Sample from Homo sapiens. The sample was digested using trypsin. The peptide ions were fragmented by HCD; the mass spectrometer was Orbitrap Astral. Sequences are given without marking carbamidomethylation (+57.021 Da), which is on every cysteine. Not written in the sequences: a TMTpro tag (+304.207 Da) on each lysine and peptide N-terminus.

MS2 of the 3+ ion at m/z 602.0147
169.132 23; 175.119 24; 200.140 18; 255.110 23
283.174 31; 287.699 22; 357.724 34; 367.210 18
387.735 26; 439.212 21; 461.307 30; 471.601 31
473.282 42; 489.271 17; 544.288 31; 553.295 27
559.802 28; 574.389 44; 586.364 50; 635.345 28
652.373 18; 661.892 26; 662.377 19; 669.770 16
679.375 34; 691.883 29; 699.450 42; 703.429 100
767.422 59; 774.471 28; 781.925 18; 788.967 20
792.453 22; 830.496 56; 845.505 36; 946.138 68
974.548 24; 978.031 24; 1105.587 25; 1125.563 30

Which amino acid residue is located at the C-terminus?
Arginine (R).

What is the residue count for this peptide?
14 residues.

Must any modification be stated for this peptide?
No, none to report.

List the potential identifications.
VGIEAAEMLLANLR
Conf.: 0.99

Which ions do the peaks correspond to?
mz,ion
175.119,y1
461.307,b2
473.282,y4
574.389,b3
586.364,y5
691.883,y13-H2O²⁺
699.450,y6
703.429,b4
774.471,b5
830.496,y7
845.505,b6
974.548,b7
1105.587,b8

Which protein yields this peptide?
RNA 3'-terminal phosphate cyclase (RTCA, O00442), residues 273 to 286.